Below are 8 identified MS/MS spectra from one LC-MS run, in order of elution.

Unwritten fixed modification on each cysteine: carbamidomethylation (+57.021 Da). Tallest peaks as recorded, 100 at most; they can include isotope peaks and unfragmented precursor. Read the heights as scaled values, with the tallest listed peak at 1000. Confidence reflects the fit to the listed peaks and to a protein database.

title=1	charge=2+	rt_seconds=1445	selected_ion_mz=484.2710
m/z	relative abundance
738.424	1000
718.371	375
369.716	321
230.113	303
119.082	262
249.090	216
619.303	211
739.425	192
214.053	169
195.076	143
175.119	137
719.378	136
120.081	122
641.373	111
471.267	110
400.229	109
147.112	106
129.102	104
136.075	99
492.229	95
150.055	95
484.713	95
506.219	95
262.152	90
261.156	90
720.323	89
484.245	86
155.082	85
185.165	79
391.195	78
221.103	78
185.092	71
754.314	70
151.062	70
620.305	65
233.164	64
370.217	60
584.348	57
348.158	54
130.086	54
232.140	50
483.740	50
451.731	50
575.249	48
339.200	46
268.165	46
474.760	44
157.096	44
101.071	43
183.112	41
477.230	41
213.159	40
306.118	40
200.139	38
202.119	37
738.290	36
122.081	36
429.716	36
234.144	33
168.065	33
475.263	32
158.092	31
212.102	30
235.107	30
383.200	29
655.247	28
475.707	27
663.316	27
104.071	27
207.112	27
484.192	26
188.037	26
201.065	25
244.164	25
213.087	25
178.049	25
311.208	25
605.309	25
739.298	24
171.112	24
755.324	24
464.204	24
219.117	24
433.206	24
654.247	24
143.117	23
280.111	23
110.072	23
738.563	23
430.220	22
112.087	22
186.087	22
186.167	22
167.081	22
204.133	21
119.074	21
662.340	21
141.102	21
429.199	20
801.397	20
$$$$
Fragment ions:
ion	m/z
Q immonium	101.071
R-NH3 immonium	112.087
y1-NH3	158.092
y1	175.119
a2	202.119
b2-H2O	212.102
b2-NH3	213.087
b2	230.113
PGI internal	268.165
PGIA internal	339.200
y8^2	369.716
y8^2+i	370.217
y4-NH3	383.200
y4	400.229
y5	471.267
y6	584.348
y7	641.373
y8	738.424
y8+i	739.425
Rank 1: TQPGIAPGAR [0.99]

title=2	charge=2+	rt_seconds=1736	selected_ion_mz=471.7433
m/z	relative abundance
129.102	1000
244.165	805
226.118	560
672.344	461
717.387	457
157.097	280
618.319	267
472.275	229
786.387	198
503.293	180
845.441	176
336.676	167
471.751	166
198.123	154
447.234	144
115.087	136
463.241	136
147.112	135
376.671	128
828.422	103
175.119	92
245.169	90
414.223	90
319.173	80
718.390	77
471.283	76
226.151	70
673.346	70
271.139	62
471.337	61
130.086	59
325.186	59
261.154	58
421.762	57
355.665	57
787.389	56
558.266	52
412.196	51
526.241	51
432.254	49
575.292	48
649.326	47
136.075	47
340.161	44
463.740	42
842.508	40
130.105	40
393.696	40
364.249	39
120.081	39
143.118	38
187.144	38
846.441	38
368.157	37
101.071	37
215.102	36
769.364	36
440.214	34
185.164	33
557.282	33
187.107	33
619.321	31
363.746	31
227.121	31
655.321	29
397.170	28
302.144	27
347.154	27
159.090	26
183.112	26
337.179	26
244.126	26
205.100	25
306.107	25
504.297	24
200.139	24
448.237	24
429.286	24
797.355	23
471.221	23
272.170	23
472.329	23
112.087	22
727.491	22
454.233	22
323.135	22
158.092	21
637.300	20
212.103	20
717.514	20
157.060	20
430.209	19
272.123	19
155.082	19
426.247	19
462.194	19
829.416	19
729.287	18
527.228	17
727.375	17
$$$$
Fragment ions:
ion	m/z
Q immonium	101.071
a2	129.102
y1-NH3	130.086
a2+i	130.105
y1	147.112
b2	157.097
W immonium	159.090
y2-NH3	244.126
y2	261.154
b3	271.139
y5^2	336.676
y5^2+i	337.179
NPQ internal	340.161
y6^2	393.696
PQW internal	412.196
y3-NH3	430.209
y3	447.234
y3+i	448.237
NPQW internal	526.241
y4-H2O	557.282
y4-NH3	558.266
y4	575.292
y5-NH3	655.321
y5	672.344
y5+i	673.346
y6-NH3	769.364
y6	786.387
y6+i	787.389
Rank 1: GVNPQWNK [0.99]

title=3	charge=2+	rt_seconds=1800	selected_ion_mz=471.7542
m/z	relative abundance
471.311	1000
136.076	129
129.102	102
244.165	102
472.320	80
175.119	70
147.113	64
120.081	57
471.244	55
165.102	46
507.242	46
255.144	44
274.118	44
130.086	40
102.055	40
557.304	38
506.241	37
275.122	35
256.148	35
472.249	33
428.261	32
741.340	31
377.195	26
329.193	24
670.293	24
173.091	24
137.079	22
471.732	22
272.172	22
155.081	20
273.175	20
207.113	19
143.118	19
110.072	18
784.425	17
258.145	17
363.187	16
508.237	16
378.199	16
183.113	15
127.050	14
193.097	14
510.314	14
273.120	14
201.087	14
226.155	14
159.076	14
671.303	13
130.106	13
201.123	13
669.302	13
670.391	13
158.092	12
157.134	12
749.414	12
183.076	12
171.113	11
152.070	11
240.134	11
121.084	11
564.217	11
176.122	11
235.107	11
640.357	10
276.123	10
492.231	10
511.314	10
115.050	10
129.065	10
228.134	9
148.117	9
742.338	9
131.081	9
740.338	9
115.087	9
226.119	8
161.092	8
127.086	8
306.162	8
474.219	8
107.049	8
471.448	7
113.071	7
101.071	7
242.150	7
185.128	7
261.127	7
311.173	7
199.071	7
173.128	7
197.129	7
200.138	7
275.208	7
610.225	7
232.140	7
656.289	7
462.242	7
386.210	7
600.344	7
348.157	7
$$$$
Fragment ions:
ion	m/z
E immonium	102.055
a2	131.081
y1-NH3	158.092
b2	159.076
y1	175.119
y1+i	176.122
y2-NH3	255.144
y2	272.172
b3	273.120
y3	329.193
y4	428.261
y5	557.304
y6	670.391
y7	784.425
Rank 1: ASNLEVGPR [0.99]
Probably mixed in: EAAYEAMR, 2+, precursor 470.71. Ions: b2 201.087, y3 377.195, y4 506.241, y5 669.302, y6 740.338

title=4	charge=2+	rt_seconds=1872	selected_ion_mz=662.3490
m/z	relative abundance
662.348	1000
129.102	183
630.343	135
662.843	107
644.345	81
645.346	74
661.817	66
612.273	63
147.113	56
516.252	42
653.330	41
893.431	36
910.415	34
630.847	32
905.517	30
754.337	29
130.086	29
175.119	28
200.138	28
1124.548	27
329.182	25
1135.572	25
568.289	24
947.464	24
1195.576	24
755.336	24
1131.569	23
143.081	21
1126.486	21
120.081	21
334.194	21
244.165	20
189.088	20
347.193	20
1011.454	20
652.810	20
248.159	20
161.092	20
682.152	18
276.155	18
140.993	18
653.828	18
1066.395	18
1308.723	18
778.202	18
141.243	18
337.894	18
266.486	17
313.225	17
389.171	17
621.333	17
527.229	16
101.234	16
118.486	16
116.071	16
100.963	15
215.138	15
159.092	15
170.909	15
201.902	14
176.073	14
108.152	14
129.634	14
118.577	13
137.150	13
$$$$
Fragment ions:
ion	m/z
y1-H2O	129.102
y1-NH3	130.086
y1	147.113
b2	200.138
y2	248.159
b3	313.225
prec-CH4SO^2	630.343
prec-CH4SO^2+i	630.847
prec-H2O^2	653.330
prec-H2O^2+i	653.828
y8	910.415
y9-CH4SO	947.464
y9	1011.454
y10	1124.548
y11	1195.576
Rank 1: KALTDEGM[+15.9949]TLTK [0.90]

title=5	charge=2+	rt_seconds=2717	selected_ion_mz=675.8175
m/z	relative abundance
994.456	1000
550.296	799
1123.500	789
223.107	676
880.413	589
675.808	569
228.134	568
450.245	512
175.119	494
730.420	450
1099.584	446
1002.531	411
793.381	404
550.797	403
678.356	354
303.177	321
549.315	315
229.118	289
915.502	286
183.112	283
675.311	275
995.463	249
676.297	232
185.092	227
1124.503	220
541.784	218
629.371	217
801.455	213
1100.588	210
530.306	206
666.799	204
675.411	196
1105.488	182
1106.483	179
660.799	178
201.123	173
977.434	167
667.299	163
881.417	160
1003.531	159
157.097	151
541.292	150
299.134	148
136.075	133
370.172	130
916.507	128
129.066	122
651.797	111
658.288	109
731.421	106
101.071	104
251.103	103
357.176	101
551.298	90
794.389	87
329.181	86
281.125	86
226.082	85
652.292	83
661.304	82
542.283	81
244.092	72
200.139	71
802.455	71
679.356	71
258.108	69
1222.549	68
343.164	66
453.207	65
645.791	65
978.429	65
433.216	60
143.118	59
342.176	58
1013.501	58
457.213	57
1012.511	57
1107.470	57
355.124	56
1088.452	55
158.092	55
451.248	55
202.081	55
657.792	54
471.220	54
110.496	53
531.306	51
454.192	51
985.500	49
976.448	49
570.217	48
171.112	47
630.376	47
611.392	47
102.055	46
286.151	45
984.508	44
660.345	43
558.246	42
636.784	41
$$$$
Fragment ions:
ion	m/z
a2	101.071
E immonium	102.055
b2	129.066
AV-CO internal	143.118
y1-NH3	158.092
AV internal	171.112
y1	175.119
a3	200.139
VE-CO internal	201.123
NS internal	202.081
EN-H2O internal	226.082
b3	228.134
VE internal	229.118
EN internal	244.092
y2-NH3	286.151
y2	303.177
a4	329.181
b4	357.176
y3-NH3	433.216
y3	450.245
y3+i	451.248
b5-H2O	453.207
b5-NH3	454.192
b5	471.220
y4-H2O	531.306
y4	549.315
b6	558.246
y5-H2O	660.345
y5	678.356
y5+i	679.356
y6	793.381
y6+i	794.389
y7	880.413
y7+i	881.417
y8-H2O	976.448
y8-NH3	977.434
y8	994.456
y8+i	995.463
y9-H2O	1105.488
y9-H2O+i	1106.483
y9	1123.500
y9+i	1124.503
Rank 1: GAVENSDEVFQR [0.99]

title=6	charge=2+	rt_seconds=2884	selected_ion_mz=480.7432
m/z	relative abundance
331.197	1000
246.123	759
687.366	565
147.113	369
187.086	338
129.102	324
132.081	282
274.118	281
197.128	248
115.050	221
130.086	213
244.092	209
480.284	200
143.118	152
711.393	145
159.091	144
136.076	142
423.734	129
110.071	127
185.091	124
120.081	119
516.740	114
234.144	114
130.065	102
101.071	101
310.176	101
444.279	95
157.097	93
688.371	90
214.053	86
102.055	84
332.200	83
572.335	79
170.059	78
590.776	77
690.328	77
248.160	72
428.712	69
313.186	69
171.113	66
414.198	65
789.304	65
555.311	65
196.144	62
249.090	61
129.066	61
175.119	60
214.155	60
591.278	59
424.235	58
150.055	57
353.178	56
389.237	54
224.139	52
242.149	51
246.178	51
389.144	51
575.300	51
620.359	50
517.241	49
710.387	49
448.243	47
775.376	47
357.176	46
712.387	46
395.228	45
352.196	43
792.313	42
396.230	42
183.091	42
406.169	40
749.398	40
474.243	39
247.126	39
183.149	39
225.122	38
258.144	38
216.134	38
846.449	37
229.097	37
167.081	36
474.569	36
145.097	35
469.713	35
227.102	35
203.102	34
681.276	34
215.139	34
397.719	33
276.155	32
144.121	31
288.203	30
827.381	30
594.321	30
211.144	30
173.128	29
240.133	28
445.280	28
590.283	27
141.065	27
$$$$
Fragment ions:
ion	m/z
Q immonium	101.071
y1-H2O	129.102
y1-NH3	130.086
y1	147.113
W immonium	159.091
y2-H2O	216.134
y2	234.144
a2	246.123
a2+i	247.126
b2	274.118
y3-H2O	313.186
y3	331.197
y3+i	332.200
DQI internal	357.176
b3	389.144
y7-NH3^2	428.712
y4	444.279
y4+i	445.280
y5-NH3	555.311
y5	572.335
y6	687.366
y6+i	688.371
Rank 1: SWDQIPSK [0.99]
Probably mixed in: QLQLEHDADLEK, 3+, precursor 480.24. Ions: b2 242.149, y2 276.155, y3 389.237, y5 575.300, y6 690.328, y7 827.381

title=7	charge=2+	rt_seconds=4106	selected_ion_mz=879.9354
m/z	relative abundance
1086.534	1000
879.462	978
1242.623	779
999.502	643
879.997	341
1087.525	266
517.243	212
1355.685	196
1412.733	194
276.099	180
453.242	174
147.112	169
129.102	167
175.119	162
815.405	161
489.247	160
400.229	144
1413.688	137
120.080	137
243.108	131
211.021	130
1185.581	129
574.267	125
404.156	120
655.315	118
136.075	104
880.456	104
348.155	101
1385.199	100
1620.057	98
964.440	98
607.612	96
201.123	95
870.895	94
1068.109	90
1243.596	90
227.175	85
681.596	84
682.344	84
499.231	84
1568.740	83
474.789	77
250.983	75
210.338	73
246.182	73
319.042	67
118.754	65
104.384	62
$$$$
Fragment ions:
ion	m/z
y1	175.119
b3	276.099
y4	400.229
b5	404.156
b6-CH4SO	453.242
a6	489.247
b6-H2O	499.231
b6	517.243
b7	574.267
b8-H2O	655.315
y8	815.405
b11-CH4SO	880.456
y10	999.502
y11	1086.534
y12	1185.581
y13	1242.623
y14	1355.685
y15	1412.733
Rank 1: GAM[+15.9949]AGLGVSPSQMGVAGPR [0.99]

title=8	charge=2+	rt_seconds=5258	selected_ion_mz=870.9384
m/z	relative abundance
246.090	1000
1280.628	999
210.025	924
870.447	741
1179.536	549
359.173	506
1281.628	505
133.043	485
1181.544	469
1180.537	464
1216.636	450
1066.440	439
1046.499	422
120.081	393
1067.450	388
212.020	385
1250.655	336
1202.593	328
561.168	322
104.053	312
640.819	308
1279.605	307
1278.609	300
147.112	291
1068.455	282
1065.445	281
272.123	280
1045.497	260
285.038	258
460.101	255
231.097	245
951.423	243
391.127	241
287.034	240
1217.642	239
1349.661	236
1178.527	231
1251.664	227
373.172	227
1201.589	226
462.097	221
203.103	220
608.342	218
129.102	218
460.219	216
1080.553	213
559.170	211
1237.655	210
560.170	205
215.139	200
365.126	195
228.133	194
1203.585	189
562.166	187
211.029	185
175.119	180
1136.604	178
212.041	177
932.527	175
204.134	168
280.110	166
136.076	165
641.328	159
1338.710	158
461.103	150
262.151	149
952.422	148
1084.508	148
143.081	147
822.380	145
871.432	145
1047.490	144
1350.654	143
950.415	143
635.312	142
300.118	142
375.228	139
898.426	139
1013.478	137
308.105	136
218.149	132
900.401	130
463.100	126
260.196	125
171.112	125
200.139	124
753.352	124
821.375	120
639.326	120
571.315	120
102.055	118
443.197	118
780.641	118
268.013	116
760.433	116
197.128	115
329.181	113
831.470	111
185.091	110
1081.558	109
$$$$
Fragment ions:
ion	m/z
E immonium	102.055
M immonium	104.053
F immonium	120.081
y1-H2O	129.102
b2	143.081
y1	147.112
b3	272.123
y8	760.433
y9	831.470
y10	932.527
y12	1136.604
y13	1237.655
b14	1279.605
y14	1338.710
Rank 1: AAEMTTGFTAALGGLAMK [0.85]; alternatively something else [0.15]
Probably mixed in: MNLTPVALM[+15.9949]EGMAFAK, 2+, precursor 870.43. Ions: y2 218.149, b2 246.090, b3 359.173, b4 460.219, y9 1013.478, y10 1084.508, y12 1280.628

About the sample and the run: Taxonomy: Marchantia polymorpha. Sample details: run type: fraction series; material: thallus with rhizoids; pooled conditions: Tak-1, Tak-2, Mpfer-1, Mpmri-1; extract: strong cation exchange fractionation; fraction: SCX fraction 6. Digest: trypsin. Run on Q Exactive Plus, fragmented with HCD.